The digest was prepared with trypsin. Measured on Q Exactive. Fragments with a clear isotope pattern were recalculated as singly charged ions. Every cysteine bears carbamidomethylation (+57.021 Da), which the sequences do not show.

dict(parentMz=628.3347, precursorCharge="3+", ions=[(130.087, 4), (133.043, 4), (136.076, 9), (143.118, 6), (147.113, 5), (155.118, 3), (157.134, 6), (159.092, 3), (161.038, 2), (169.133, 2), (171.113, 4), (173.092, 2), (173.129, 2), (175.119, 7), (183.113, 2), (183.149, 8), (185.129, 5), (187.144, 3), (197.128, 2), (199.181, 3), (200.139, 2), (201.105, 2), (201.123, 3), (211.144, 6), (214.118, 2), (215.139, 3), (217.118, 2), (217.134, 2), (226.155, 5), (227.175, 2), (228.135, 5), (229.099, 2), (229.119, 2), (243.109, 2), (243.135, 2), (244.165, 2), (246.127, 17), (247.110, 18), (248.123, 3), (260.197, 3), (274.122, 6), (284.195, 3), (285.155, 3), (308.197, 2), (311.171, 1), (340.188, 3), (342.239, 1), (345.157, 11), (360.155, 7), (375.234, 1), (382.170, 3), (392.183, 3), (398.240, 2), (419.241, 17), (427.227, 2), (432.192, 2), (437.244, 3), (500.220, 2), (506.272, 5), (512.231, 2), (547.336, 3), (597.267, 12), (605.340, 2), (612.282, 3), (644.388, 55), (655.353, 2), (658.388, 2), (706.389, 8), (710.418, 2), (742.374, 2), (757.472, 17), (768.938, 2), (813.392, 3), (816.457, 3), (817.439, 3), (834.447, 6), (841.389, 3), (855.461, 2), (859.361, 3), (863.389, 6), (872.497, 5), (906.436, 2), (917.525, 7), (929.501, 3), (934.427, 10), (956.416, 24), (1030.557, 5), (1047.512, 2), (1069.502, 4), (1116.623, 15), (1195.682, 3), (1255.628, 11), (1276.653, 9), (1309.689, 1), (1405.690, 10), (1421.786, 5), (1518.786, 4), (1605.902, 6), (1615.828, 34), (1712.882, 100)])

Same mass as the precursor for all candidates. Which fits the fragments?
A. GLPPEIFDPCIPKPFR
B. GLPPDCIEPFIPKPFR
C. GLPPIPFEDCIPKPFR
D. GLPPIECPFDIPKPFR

D; GLPPIECPFDIPKPFR. Number of matched b and y ions: 10 for A, 9 for B, 10 for C and 13 for D.

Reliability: 99%
Marked peaks: immonium C(cam) 133.043; a2 143.118; b2 171.113; y1 175.119; internal LP-CO 183.149; internal DI-CO 201.123; internal LP 211.144; internal IE-CO 215.139; internal PK 226.155; internal DI 229.119; internal IE 243.135; internal LPP 308.197; internal PIE 340.188; internal PFD 360.155; y3 419.241; internal PIEC 500.220; y4 547.336; internal PPIEC 597.267; y5 644.388; y6 757.472; y7 872.497; y9 1116.623; y10 1276.653; y11 1405.690; y12 1518.786; y13 1615.828; y14 1712.882